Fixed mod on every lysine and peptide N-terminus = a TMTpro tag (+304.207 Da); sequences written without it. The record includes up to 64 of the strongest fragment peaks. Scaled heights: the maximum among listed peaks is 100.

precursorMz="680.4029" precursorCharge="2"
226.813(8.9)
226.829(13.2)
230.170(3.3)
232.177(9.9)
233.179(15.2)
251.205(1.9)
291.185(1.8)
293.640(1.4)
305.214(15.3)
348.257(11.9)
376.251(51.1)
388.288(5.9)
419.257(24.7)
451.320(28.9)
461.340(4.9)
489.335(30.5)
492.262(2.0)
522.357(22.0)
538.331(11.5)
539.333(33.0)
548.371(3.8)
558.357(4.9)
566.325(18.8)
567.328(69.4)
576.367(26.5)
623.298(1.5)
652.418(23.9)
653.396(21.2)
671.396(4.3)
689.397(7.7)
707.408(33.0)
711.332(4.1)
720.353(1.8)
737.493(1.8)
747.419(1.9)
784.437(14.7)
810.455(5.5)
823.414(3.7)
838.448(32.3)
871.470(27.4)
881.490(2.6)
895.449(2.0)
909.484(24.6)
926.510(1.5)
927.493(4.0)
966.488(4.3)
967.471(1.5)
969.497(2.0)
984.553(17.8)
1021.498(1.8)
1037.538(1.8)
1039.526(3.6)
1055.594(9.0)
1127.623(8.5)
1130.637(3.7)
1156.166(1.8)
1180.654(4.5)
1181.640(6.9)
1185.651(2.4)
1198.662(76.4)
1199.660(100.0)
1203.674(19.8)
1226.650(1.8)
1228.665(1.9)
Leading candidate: ALSMMAK (0.99)
Molecular formula: C47[13C]14H108N10[15N]4O15S2
Theoretical neutral mass: 1358.7911 Da
Precursor error: +0.1 ppm
Share of listed intensity explained: 43%
Bonds covered: 6 of 6
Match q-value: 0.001
Precursor neutral mass: 1358.791 Da
Peak assignments:
ion	m/z
b1	376.251
b4	707.408
b5	838.448
b2	489.335
y1	451.320
y5	871.470
b3	576.367
b6	909.484
y2	522.357
y3	653.396
y6	984.553
tag ion	305.214
y4	784.437
a1	348.257
b4-18	689.397
a5	810.455
b3-18	558.357
a2	461.340
p-18^2+	671.396
a3	548.371
a6	881.490

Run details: Enzyme: trypsin. Spectra from Orbitrap Fusion Lumos.